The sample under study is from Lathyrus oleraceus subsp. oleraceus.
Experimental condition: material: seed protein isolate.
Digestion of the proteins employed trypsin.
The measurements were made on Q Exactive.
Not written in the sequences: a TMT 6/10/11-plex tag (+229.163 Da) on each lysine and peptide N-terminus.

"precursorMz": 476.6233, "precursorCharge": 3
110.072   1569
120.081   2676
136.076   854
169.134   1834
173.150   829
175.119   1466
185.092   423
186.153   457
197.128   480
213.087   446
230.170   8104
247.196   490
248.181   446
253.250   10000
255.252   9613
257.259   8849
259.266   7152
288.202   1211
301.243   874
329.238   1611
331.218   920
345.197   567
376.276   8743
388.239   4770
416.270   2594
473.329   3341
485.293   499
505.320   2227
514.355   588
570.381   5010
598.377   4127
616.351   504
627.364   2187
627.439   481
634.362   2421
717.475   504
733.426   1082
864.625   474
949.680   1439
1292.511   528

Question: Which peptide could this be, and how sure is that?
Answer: TGPIPVEEK (0.99)

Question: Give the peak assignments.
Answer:
intact tag: 230.170
b1: 331.218
y1: 376.276
b2: 388.239
b3: 485.293
y2: 505.320
a4: 570.381
b4: 598.377
y3-H2O: 616.351
y3: 634.362
y4: 733.426

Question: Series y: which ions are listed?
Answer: y1, y2, y3 and y4.

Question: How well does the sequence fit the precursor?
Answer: +3.0 ppm, based on a calculated m/z of 476.6219.

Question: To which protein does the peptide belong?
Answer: Fe2OG dioxygenase domain-containing protein (KIW84_061262, A0A9D4W1Y6, Pisum sativum), residues 160 to 168.